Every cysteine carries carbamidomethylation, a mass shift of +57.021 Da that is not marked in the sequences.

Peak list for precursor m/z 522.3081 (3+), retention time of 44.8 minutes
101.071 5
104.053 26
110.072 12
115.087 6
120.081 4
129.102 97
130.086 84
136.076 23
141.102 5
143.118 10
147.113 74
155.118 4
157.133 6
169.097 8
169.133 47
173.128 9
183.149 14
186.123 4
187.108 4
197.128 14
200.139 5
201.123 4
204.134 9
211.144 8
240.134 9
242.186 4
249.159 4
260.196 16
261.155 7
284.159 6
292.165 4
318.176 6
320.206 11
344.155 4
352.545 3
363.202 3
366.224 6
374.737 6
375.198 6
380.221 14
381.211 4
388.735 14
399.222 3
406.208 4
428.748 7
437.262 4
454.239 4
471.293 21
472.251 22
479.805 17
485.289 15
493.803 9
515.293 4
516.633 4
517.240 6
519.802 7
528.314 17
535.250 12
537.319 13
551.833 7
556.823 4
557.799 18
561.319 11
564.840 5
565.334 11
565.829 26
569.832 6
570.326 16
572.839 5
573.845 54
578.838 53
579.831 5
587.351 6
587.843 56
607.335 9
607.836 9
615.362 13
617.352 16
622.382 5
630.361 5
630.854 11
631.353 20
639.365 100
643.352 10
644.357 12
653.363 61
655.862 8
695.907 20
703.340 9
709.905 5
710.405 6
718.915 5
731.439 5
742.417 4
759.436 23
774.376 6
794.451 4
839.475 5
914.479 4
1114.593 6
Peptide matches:
1) NLRRVHPISTMIK - almost certain
Modifications: none
Chemical formula: C68H121N23O17S
Theoretical neutral mass: 1563.9032 Da
Intensity explained: 46%
Bond coverage: 8 of 12
Source protein: L-lactate dehydrogenase A chain (Ldha, P06151)
Neutral mass: 1563.902 Da
Residues whose order the peaks leave open: N1-V5
Explained peaks: immonium M at 104.053, immonium H at 110.072, y1-H2O at 129.102, y1-NH3 at 130.086, y1 at 147.113, a2 at 200.139, y2-H2O at 242.186, y2 at 260.196, b5++ at 320.206, b3-H2O at 366.224, b6-NH3++ at 380.221, b6++ at 388.735, internal PIST at 399.222, b7-NH3++ at 428.748, b7++ at 437.262, b8-NH3++ at 485.289, b8++ at 493.803, precursor-NH3+++ at 516.633, b9-H2O++ at 528.314, b9++ at 537.319, b10-H2O++ at 578.838, b10++ at 587.843, b5-NH3 at 622.382, internal PISTMI at 643.352, b11-H2O++ at 644.357, b11++ at 653.363, b12++ at 709.905, b12++ M+1 at 710.405, b6-NH3 at 759.436

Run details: The sample was obtained from Mus musculus. Experimental condition: fraction: SAX fraction pH 11. Peptides were generated by digestion with trypsin. Fragmentation type: HCD.